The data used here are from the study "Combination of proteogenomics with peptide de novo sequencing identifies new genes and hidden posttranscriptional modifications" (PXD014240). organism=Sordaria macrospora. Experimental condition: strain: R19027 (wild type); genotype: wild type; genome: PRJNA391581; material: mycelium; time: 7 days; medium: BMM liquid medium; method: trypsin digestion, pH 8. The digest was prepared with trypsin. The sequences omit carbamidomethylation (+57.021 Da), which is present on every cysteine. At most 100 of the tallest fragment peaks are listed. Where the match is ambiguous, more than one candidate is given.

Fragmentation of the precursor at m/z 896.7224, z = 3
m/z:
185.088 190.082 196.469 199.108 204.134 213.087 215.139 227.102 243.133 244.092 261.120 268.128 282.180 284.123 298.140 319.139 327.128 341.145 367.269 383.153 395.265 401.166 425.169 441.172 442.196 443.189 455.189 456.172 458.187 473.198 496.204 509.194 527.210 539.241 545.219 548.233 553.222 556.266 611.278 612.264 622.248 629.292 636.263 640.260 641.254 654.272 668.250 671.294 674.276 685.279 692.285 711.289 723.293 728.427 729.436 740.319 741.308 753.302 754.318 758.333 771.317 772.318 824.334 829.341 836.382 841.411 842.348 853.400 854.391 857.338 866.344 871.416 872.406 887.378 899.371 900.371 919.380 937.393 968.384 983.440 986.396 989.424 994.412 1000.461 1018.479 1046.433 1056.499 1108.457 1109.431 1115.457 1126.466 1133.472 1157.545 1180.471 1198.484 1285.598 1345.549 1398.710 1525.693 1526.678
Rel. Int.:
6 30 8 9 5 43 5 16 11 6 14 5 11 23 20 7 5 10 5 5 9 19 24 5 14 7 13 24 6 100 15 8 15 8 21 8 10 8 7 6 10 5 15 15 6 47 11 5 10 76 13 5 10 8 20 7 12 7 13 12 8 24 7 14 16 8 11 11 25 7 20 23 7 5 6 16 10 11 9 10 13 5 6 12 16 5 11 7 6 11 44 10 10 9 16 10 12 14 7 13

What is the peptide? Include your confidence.
IEANQDTVFPTSDGSPEAGSPDPDAGN
Confidence: confident

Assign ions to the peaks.
190.082 y2
199.108 int. PT
213.087 int. PD
215.139 a2
227.102 int. PE
243.133 b2
244.092 y3-NH3
261.120 y3
284.123 int. PDA
298.140 int. PEA
341.145 int. PDAG
401.166 int. PTSD
425.169 int. PDPD
442.196 int. PEAGS
443.189 int. EANQ
455.189 y5-H2O
456.172 y5-NH3
458.187 int. PTSDG
473.198 y5
496.204 int. PDPDA
539.241 b5-NH3
545.219 int. PTSDGS
553.222 int. PDPDAG
556.266 b5
654.272 b6-NH3
668.250 y7-NH3
671.294 b6
685.279 y7
772.318 y8
829.341 y9
853.400 b8-H2O
854.391 b8-NH3
871.416 b8
900.371 y10
1000.461 b9-H2O
1018.479 b9
1108.457 y12-H2O
1109.431 y12-NH3
1126.466 y12
1285.598 b12-H2O

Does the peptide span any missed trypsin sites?
None.

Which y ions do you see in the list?
y2, y3, y5, y7, y8, y9, y10 and y12.